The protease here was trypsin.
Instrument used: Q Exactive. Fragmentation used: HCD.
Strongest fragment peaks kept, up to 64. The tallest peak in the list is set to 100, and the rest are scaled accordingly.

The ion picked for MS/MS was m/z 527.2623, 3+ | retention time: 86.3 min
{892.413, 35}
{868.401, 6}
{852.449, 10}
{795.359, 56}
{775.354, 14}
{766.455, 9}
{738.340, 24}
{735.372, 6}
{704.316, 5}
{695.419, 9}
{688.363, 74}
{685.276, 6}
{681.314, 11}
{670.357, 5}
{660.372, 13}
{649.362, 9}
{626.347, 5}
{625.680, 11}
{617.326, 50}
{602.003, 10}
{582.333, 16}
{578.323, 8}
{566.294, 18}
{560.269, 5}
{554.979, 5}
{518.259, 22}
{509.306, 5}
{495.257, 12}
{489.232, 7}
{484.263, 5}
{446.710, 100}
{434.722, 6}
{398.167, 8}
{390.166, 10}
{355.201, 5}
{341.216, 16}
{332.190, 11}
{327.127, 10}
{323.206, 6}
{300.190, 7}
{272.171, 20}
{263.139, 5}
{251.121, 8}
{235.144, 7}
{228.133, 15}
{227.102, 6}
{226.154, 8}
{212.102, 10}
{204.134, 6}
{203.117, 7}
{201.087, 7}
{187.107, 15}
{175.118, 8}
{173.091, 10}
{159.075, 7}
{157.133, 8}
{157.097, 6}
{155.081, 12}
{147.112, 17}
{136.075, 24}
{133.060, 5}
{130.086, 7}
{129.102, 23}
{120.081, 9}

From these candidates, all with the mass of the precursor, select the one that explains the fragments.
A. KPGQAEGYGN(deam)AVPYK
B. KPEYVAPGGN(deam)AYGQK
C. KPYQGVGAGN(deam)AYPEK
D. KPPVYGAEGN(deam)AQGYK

Pick B, KPEYVAPGGN(deam)AYGQK. b and y ion matches: 2 for A, 13 for B, 3 for C and 7 for D.

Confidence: 0.98
Explained peaks:
446.710 y9 2+
688.363 b6
795.359 y8
617.326 b5
892.413 y9
136.075 imm. Y
738.340 y7
129.102 y1-H2O
518.259 b4
566.294 y5
147.112 y1
660.372 a6
495.257 y4
155.081 internal-PG
681.314 y6
332.190 y3
390.166 internal-PEY
327.127 internal-PGGN(deam)
212.102 internal-PGG
226.154 b2
251.121 b4-NH3 2+
398.167 internal-PGGN(deam)A
235.144 internal-YV-CO
130.086 y1-NH3
489.232 internal-PEYV
227.102 internal-PE
263.139 internal-YV
670.357 b6-H2O
560.269 internal-PEYVA